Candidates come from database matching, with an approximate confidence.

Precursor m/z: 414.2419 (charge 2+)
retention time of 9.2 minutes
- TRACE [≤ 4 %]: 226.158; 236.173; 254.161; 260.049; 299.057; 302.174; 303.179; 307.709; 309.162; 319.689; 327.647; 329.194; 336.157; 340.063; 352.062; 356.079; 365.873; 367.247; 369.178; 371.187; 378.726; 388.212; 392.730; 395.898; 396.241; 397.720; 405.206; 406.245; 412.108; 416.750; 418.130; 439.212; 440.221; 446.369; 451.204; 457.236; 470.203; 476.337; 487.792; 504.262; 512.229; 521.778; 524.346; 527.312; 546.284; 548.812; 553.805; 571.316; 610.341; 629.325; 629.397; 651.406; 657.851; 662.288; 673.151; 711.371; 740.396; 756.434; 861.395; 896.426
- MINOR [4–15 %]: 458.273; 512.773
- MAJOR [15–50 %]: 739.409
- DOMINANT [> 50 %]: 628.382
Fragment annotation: y3 (302.174); y4 (458.273); y6 (628.382); y7 (756.434); y7++ (378.726); y7-NH3 (739.409); b6-H2O++ (303.179); int(RP) (254.161); int(IRP) (367.247)
Sequences that fit:
  AQGIRPVS (prob. 95%)
Monoisotopic mass: 826.4661 Da | Explained intensity: 49% | Backbone bonds with an ion: 4 of 7 | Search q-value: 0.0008 | Organism: Mus musculus | Precursor neutral mass: 826.469 Da

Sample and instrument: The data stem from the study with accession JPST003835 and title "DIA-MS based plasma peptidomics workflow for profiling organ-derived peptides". Species sampled: Mus musculus. Conditions of this sample: material: liver; extract: endogenous peptide extract. Note that the peptides were measured with no protease digestion. MS/MS acquired on timsTOF HT.